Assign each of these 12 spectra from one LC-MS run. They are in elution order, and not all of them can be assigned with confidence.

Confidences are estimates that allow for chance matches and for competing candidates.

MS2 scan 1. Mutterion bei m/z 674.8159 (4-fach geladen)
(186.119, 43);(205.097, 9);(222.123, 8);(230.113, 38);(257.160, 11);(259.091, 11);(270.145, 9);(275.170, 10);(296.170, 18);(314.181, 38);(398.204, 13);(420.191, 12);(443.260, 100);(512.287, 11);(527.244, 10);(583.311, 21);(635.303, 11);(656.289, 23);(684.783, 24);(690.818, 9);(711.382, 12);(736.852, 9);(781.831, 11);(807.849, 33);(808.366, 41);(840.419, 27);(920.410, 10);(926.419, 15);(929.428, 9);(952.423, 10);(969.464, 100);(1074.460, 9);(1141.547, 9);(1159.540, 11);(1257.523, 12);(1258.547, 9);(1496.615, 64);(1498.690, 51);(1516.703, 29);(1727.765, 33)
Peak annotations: 186.119 [b_2] | 230.113 [int. TQ] | 257.160 [y_2-H2O] | 259.091 [int. EE] | 270.145 [int. PAT] | 275.170 [y_2] | 296.170 [b_3-H2O] | 314.181 [b_3] | 398.204 [int. QPAT] | 443.260 [y_4] | 512.287 [y_5-H3PO4] | 527.244 [int. PATGAE] | 583.311 [b_6] | 684.783 [y_12-NH3(2+)] | 711.382 [b_8] | 807.849 [y_14(2+)] | 840.419 [b_9] | 920.410 [b_18-H2O(2+)] | 926.419 [y_8] | 929.428 [b_18(2+)] | 952.423 [b_10-NH3] | 969.464 [b_10] | 1159.540 [y_11-H3PO4] | 1257.523 [y_11] | 1496.615 [y_13-NH3] | 1516.703 [y_14-H3PO4] | 1727.765 [y_15]
Match: GKQPATGAEELTQQDDTSKTS(+79.97)PAQK - 0.85; alternatively GKQPATGAEELTQQDDTS(+79.97)KTSPAQK - 0.05
PTMs: phosphorylation on S21 | Calculated monoisotopic mass: 2695.2338 Da

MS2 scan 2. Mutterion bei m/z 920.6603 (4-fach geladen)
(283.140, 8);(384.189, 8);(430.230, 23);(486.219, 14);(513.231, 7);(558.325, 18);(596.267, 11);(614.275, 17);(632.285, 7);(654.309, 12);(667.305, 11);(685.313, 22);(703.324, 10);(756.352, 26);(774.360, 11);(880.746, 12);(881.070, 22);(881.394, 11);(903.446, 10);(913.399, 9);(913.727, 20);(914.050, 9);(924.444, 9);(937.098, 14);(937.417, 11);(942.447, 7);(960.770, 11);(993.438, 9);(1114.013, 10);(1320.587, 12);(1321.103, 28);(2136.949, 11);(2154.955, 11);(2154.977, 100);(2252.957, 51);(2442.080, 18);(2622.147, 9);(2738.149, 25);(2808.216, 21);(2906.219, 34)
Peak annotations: 283.140 [b_4-H2O] | 384.189 [b_5-H2O] | 430.230 [y_4] | 486.219 [int. PTSEA] | 513.231 [b_6-H2O] | 558.325 [y_5] | 614.275 [b_7-H2O] | 632.285 [b_7] | 685.313 [b_8-H2O] | 703.324 [b_8] | 756.352 [b_9-H2O] | 774.360 [b_9] | 903.446 [y_8] | 913.399 [y_25(3+)] | 913.727 [y_25(3+) M+1] | 924.444 [b_11-H2O] | 942.447 [b_11] | 1320.587 [y_25-H3PO4(2+)] | 2154.977 [y_20-H3PO4] | 2252.957 [y_20] | 2442.080 [y_23-H3PO4] | 2738.149 [y_25] | 2906.219 [y_27]
Match: AASATETAAPAPTSEAPAEQES(+79.97)DKAAQDTEDKPADK - 0.65

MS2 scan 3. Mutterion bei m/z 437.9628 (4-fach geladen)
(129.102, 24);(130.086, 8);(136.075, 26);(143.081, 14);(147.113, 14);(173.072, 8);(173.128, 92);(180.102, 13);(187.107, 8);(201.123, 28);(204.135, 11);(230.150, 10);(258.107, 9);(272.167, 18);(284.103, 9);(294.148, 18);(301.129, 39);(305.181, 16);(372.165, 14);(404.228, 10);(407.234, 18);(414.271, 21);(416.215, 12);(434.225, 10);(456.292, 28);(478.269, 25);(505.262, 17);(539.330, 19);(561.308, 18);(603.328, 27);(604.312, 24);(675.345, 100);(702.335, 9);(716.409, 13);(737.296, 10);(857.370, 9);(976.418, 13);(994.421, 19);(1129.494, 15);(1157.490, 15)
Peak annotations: 129.102 [y_1-H2O] | 130.086 [y_1-NH3] | 136.075 [imm. Y] | 147.113 [y_1] | 230.150 [y_2-CH4SO] | 294.148 [y_2] | 301.129 [b_2] | 372.165 [b_3] | 407.234 [y_3] | 414.271 [y_4-CH4SO] | 478.269 [y_4] | 976.418 [b_8-H2O] | 994.421 [b_8] | 1129.494 [a_9] | 1157.490 [b_9]
Match: YHAYSDKEYLALM(+15.99)K isolated at M+1 - 0.90
PTMs: oxidation on M13 | Calculated monoisotopic mass: 1746.8287 Da | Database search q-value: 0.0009

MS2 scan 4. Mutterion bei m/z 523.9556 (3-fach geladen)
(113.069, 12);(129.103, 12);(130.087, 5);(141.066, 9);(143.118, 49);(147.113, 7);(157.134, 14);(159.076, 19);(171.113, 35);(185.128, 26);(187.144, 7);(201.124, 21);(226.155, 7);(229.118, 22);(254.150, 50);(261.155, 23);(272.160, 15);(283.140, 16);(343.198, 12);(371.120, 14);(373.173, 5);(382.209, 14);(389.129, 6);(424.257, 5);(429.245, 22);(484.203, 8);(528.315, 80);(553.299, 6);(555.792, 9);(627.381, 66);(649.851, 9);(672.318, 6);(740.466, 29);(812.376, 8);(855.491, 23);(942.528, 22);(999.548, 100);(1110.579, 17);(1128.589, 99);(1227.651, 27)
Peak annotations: 129.103 [y_1-H2O] | 130.087 [y_1-NH3] | 141.066 [b_2-H2O] | 143.118 [int. AV-CO] | 147.113 [y_1] | 157.134 [int. IA-CO] | 159.076 [b_2] | 171.113 [int. AV] | 185.128 [int. IA] | 201.124 [int. VE-CO] | 229.118 [int. VE] | 254.150 [b_3-H2O] | 272.160 [b_3] | 283.140 [int. N(-17.03)GK] | 343.198 [b_4] | 373.173 [int. VEGS] | 382.209 [int. VN(-17.03)GK] | 389.129 [int. EGSD] | 424.257 [b_5-H2O] | 429.245 [y_4] | 528.315 [y_5] | 553.299 [b_6-H2O] | 555.792 [y_11-H2O(2+)] | 627.381 [y_6] | 649.851 [y_13(2+)] | 740.466 [y_7] | 812.376 [b_9-H2O] | 855.491 [y_8] | 942.528 [y_9] | 999.548 [y_10] | 1110.579 [y_11-H2O] | 1128.589 [y_11] | 1227.651 [y_12]
Match: GTIAVEGSDLVVN(-17.03)GKK - 0.75

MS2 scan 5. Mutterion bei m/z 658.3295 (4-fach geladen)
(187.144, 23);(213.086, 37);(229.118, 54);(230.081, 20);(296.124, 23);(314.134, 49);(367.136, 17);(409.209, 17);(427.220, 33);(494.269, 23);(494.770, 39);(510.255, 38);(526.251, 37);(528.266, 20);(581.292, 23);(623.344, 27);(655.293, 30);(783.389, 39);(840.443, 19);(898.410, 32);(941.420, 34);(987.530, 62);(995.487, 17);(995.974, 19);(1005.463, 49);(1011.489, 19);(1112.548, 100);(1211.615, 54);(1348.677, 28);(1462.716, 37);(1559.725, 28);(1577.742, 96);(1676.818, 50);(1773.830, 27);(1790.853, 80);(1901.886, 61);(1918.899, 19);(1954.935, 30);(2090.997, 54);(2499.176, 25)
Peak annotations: 213.086 [int. PD] | 229.118 [int. LD] | 296.124 [int. PDT-H2O] | 314.134 [int. PDT] | 367.136 [int. N(+0.98)NH] | 409.209 [b_4-H2O] | 427.220 [b_4] | 526.251 [y_4] | 528.266 [int. PDTLT] | 623.344 [b_6-H2O] | 655.293 [y_5] | 783.389 [y_6] | 840.443 [b_8] | 898.410 [y_7] | 995.487 [y_17(2+)] | 1011.489 [y_8] | 1112.548 [y_9] | 1211.615 [y_10] | 1348.677 [y_11] | 1462.716 [y_12] | 1559.725 [y_13-H2O] | 1577.742 [y_13] | 1676.818 [y_14] | 1773.830 [y_15-NH3] | 1790.853 [y_15] | 1901.886 [y_16-NH3] | 1918.899 [y_16] | 2090.997 [y_18] | 2499.176 [y_22-H2O]
Match: IPDTLTAQNVN(+0.98)NHVTLDKESYEK - 0.60; alternatively IPDTLTAQNVNN(+0.98)HVTLDKESYEK - 0.35; alternatively IPDTLTAQN(+0.98)VNNHVTLDKESYEK - 0.05

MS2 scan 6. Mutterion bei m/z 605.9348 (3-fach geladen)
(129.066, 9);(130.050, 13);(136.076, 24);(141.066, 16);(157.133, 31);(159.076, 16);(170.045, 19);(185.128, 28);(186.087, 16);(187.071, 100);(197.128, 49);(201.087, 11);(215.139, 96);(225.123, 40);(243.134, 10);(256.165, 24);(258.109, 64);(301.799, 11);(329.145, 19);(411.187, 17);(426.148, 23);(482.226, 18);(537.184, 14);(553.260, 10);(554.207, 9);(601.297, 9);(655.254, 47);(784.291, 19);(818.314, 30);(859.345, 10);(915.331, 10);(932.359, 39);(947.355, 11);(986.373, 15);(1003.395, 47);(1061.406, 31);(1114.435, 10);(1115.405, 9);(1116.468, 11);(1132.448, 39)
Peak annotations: 136.076 [imm. Y] | 215.139 [a_2] | 225.123 [b_2-H2O] | 243.134 [b_2] | 256.165 [int. AAL] | 258.109 [int. GEA] | 329.145 [int. GEAA] | 411.187 [b_4-H2O] | 482.226 [b_5-H2O] | 537.184 [y_2-H2O] | 553.260 [b_6-H2O] | 784.291 [y_4] | 947.355 [y_5] | 1061.406 [y_6] | 1114.435 [y_7-H2O] | 1115.405 [y_7-NH3] | 1132.448 [y_7]
Match: ELGEAALANYTQC(+305.07)K - 0.40

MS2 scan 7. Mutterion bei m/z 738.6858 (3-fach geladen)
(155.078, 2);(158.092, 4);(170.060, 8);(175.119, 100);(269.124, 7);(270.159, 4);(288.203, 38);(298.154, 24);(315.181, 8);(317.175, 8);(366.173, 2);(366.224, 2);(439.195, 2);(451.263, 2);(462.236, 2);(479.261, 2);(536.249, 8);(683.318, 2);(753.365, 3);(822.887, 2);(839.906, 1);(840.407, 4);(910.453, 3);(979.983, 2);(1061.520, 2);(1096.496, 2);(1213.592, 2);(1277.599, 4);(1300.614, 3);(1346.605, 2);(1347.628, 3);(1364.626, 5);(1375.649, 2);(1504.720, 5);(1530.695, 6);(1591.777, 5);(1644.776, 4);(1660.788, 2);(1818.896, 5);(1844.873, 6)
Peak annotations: 158.092 [b_2(2+)] | 175.119 [y_1] | 269.124 [int. PGN] | 288.203 [y_2] | 298.154 [b_2-NH3] | 315.181 [b_2] | 366.173 [int. PGNP] | 439.195 [y_3] | 479.261 [int. PGNPI] | 536.249 [y_4] | 839.906 [b_16(2+)] | 1591.777 [b_15] | 1660.788 [b_16-H2O]
Match: WKPGNPIGM(+15.99)IGAHTDSPC(+47.98)LR - 0.35

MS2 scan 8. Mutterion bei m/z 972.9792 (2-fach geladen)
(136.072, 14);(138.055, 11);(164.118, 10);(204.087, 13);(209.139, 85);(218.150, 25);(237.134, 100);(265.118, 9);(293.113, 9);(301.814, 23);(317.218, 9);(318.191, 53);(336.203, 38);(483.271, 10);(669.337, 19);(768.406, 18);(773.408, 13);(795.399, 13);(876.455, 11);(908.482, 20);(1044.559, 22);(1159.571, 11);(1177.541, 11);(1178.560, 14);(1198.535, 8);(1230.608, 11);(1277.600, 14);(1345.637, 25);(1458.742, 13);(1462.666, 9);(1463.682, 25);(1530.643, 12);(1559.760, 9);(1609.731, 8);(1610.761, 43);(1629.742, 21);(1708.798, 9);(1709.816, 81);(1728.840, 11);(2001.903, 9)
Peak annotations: 209.139 [a_2] | 218.150 [y_2] | 237.134 [b_2] | 317.218 [y_3] | 318.191 [b_3-H2O] | 336.203 [b_3] | 483.271 [b_4] | 669.337 [b_6] | 768.406 [b_7] | 876.455 [y_8] | 1177.541 [y_11] | 1462.666 [y_14] | 1609.731 [y_15] | 1708.798 [y_16] | 1709.816 [b_16-H2O]
Match: HVVFGEVADDQSMNVVKA - 0.90
PTMs: none | Calculated monoisotopic mass: 1943.9411 Da | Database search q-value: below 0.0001 | Peptide ends: one end was not made by the enzyme

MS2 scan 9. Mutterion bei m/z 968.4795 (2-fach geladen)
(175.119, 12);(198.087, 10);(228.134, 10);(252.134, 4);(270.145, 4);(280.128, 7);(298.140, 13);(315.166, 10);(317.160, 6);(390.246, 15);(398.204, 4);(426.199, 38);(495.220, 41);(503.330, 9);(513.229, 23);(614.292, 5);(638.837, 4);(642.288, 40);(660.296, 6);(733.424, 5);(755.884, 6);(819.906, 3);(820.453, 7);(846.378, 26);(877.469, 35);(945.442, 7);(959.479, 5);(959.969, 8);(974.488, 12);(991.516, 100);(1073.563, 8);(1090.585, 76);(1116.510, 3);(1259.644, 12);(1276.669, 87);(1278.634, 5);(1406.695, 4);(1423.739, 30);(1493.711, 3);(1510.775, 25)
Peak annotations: 175.119 [y_1] | 228.134 [int. VQ] | 270.145 [a_3] | 280.128 [b_3-H2O] | 298.140 [b_3] | 315.166 [int. SVQ] | 390.246 [y_3] | 398.204 [a_4] | 426.199 [b_4] | 495.220 [b_5-H2O] | 503.330 [y_4] | 513.229 [b_5] | 638.837 [y_11(2+)] | 642.288 [b_6-H2O] | 660.296 [b_6] | 733.424 [y_6] | 755.884 [y_13(2+)] | 820.453 [y_7] | 846.378 [b_7] | 877.469 [y_8] | 945.442 [b_8] | 959.479 [precursor-H2O(2+)] | 959.969 [precursor-NH3(2+)] | 974.488 [y_9-NH3] | 991.516 [y_9] | 1073.563 [y_10-NH3] | 1090.585 [y_10] | 1116.510 [b_10] | 1259.644 [y_11-NH3] | 1276.669 [y_11] | 1406.695 [y_12-NH3] | 1423.739 [y_12] | 1510.775 [y_13]
Match: (-18.01)-ESVQSFWVNGSTEISKR - 0.75

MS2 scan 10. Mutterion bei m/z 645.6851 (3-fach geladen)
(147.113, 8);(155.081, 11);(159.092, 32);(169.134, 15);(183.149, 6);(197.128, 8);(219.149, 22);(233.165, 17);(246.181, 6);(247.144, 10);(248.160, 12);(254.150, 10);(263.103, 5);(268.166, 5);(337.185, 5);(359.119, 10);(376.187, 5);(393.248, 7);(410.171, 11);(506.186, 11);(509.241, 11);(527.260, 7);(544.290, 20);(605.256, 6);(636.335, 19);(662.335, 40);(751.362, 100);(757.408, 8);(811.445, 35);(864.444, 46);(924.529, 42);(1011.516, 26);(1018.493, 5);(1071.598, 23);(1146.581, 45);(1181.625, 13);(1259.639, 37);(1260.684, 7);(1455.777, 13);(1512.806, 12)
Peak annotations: 147.113 [y_1] | 159.092 [imm. W] | 197.128 [y_3(2+)] | 219.149 [int. FV-CO] | 246.181 [y_2] | 247.144 [int. FV] | 268.166 [int. PLG] | 359.119 [int. N(+0.98)NE] | 376.187 [y_6(2+)] | 393.248 [y_3] | 506.186 [int. N(+0.98)NEF] | 527.260 [b_4-NH3] | 544.290 [b_4] | 636.335 [y_5] | 751.362 [y_6] | 811.445 [b_7] | 864.444 [y_7] | 924.529 [b_8] | 1011.516 [y_8] | 1071.598 [b_9] | 1181.625 [y_10]
Match: KWTQPLGLFIN(+0.98)NEFVK - 0.95
PTMs: deamidation on N11 | Calculated monoisotopic mass: 1934.0302 Da | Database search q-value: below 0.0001

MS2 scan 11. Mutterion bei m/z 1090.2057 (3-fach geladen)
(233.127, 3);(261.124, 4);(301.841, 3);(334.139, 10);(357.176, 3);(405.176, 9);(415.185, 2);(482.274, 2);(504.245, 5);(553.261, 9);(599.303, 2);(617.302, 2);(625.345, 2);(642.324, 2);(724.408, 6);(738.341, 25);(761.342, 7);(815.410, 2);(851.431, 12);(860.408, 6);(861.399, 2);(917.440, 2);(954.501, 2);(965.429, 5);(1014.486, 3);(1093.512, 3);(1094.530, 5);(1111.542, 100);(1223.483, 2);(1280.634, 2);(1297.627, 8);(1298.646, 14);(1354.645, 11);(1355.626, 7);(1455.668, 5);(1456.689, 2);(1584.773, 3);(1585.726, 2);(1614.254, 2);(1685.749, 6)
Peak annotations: 233.127 [int. PY-CO] | 261.124 [int. PY] | 334.139 [b_3] | 357.176 [int. AVEG] | 405.176 [b_4] | 415.185 [int. DAVE] | 482.274 [int. PVWV] | 504.245 [b_5] | 553.261 [y_4] | 738.341 [y_6] | 761.342 [b_8] | 851.431 [y_7] | 860.408 [b_9] | 917.440 [b_10] | 1014.486 [y_8] | 1094.530 [y_9-NH3] | 1111.542 [y_9] | 1297.627 [y_10] | 1354.645 [y_11] | 1455.668 [y_12]
Match: AFDAVEGAVGGKPVWVTETGWPYIGQTW(+3.99)DK - 0.85
PTMs: oxidation to kynurenine on W28 | Calculated monoisotopic mass: 3267.5877 Da | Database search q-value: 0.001

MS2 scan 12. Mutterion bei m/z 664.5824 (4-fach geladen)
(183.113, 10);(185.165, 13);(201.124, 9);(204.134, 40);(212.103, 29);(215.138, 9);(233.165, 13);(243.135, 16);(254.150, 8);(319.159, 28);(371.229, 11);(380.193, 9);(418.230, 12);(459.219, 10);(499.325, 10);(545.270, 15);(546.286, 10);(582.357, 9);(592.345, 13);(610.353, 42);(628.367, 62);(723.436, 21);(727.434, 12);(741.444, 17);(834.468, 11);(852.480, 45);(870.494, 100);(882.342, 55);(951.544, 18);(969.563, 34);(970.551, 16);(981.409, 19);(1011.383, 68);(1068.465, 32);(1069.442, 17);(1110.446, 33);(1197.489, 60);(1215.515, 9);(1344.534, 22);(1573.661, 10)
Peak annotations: 183.113 [int. TV-H2O] | 201.124 [int. TV] | 204.134 [y_2] | 215.138 [a_2] | 243.135 [b_2] | 319.159 [y_3] | 371.229 [b_3] | 418.230 [y_4] | 546.286 [y_5] | 610.353 [b_6-H2O] | 628.367 [b_6] | 723.436 [b_7-H2O] | 741.444 [b_7] | 852.480 [b_8-H2O] | 870.494 [b_8] | 951.544 [b_9-H2O] | 969.563 [b_9] | 1011.383 [y_7] | 1110.446 [y_8] | 1197.489 [y_9] | 1344.534 [y_10] | 1573.661 [y_13]
Match: ELKGTVLEVLGTAFSVGC(+305.07)QVDGK - 0.90
PTMs: glutathionylation on C18 | Calculated monoisotopic mass: 2654.2932 Da | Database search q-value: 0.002

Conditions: Taxonomy: Sordaria macrospora. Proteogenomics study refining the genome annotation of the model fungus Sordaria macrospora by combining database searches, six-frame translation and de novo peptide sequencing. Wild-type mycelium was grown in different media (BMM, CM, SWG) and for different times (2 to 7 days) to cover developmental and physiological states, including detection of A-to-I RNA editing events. Experimental condition: strain: R19027 (wild type); genotype: wild type; genome: PRJNA391581; material: mycelium; time: 7 days; medium: BMM liquid medium; method: trypsin digestion, pH 8. The proteins had been digested by trypsin.